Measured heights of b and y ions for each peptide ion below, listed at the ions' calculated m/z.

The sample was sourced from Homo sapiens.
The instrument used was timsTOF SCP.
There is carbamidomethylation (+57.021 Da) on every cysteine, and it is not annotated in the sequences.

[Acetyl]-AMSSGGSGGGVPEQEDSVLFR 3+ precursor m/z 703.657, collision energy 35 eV
322.19 40 y2+
332.13 48 b3+
419.16 56 b4+
435.27 100 y3+
610.30 64 y10++
621.37 47 y5+
736.40 67 y6+
745.37 15 y14++
993.50 42 y8+
1122.54 48 y9+
1219.60 34 y10+

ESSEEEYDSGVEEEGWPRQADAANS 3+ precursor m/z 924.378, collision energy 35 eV
465.23 81 y9++
548.23 77 y6+
562.20 51 b5+
691.24 74 b6+
780.34 69 y14++
969.33 31 b8+
1040.95 100 y19++
1056.36 40 b9+
1205.48 28 b21++
1276.52 63 b23++

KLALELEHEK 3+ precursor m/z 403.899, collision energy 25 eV
328.17 100 y5++
413.21 34 y3+
484.76 90 y8++
542.26 65 y4+
555.35 96 b5+
655.34 35 y5+
784.38 63 y6+

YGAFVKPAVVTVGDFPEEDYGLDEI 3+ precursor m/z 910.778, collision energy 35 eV
376.17 100 y3+
439.20 99 b4+
467.26 69 b9++
489.26 77 y4+
516.80 59 b10++
538.27 88 b5+
546.28 77 y5+
567.32 57 b11++
645.37 94 b13++
666.36 86 b6+
702.88 94 b14++
709.34 43 y6+
763.41 87 b7+
824.37 46 y7+
834.45 48 b8+
933.52 59 b9+
1032.59 39 b10+
1093.03 86 b20++
1121.54 51 b21++
1179.51 62 y10+
1235.59 72 b23++
1441.60 46 y12+

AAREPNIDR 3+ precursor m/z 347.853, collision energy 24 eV
290.15 66 y2+
299.18 68 b3+
403.23 92 y3+
428.23 73 b4+
450.24 100 y7++
485.76 77 y8++
517.27 60 y4+
525.28 48 b5+
614.33 38 y5+
639.32 93 b6+
743.37 33 y6+